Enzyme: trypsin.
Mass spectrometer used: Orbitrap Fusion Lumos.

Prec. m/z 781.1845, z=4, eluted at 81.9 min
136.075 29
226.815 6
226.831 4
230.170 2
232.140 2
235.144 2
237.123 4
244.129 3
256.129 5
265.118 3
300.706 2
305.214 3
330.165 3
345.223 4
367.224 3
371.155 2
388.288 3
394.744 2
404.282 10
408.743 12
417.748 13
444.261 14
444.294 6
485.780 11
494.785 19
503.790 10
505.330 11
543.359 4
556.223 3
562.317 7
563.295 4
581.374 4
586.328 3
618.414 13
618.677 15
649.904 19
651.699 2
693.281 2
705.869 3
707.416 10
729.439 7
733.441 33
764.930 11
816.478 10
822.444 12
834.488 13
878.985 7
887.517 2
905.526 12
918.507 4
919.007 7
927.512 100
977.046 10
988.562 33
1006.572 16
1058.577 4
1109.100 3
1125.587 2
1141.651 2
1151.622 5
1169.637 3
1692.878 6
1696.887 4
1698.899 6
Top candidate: (tmtpro)-VTLDTATYVPIDDDHK(tmtpro)WVVLGR [near certain]
Modifications: a TMTpro tag on the N-terminus and a TMTpro tag on K16
Intensity explained: 75%
Peaks accounted for: 927.51 = y13^2; 988.56 = b7-H2O; 733.44 = b4; 136.08 = imm Y; 649.90 = y8^2; 1006.57 = b7; 618.68 = y13^3; 834.49 = b5; 618.41 = b3; 905.53 = b6; 822.44 = y11^2; 505.33 = b2; 764.93 = y10^2; 707.42 = y9^2; 404.28 = b1; 977.05 = y14^2; 816.48 = b5-H2O; 729.44 = y6; 878.99 = y12^2; 919.01 = y13-NH3^2; 444.29 = y4; 1151.62 = b8-H2O; 918.51 = y13-H2O^2; 581.37 = y7^2; 345.22 = y3; 237.12 = int(TY-CO); 543.36 = y5; 1058.58 = y15^2; 265.12 = int(TY); 330.17 = int(TLD); 1169.64 = b8; 556.22 = int(PIDDD); 305.21 = cleaved tag; 1109.10 = y16^2; 586.33 = y12^3; 651.70 = y14^3; 887.52 = b6-H2O; 693.28 = int(PIDDDH); 232.14 = y2